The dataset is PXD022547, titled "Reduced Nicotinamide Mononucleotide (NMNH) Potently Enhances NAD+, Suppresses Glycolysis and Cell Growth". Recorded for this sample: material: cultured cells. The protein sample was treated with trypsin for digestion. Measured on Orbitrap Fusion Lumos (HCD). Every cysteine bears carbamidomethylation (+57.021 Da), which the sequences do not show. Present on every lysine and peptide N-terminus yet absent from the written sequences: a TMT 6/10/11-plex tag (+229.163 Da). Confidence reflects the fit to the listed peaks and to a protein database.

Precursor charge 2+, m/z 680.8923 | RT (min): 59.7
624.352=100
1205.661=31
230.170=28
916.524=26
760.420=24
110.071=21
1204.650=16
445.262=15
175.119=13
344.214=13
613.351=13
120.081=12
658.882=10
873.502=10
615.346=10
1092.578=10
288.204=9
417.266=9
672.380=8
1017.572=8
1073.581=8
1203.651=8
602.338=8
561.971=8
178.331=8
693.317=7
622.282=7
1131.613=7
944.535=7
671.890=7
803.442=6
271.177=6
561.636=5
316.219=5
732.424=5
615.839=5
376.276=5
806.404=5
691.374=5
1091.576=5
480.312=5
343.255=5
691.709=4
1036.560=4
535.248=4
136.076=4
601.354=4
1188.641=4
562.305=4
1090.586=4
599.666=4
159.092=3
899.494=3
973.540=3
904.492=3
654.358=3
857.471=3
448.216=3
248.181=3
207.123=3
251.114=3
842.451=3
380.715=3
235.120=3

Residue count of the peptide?
A total of 10 residues.

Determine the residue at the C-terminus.
Residue: leucine or isoleucine (L/I).

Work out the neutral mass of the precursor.
Multiplying (m/z − 1.00728) by 2 gives a neutral mass of 1359.770 Da.

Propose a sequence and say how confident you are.
NTPAFLAERL (99%)

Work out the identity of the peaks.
[(120.081, "immonium F"), (230.170, "whole tag"), (271.177, "y(2)-NH3+"), (288.204, "y(2)+"), (316.219, "a(1)+"), (344.214, "b(1)+"), (417.266, "a(2)+"), (445.262, "b(2)+"), (613.351, "b(4)+"), (615.346, "b(9)++"), (671.890, "parent-H2O++"), (672.380, "parent-NH3++"), (732.424, "a(5)+"), (760.420, "b(5)+"), (873.502, "b(6)+"), (899.494, "y(8)-NH3+"), (916.524, "y(8)+"), (944.535, "b(7)+"), (1017.572, "y(9)+"), (1073.581, "b(8)+")]

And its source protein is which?
Annexin A3 (ANXA3, P12429), residues 249 to 258.

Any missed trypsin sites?
Missed sites: 1, after R9.

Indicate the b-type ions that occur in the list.
b1, b2, b4, b5, b6, b7, b8 and b9.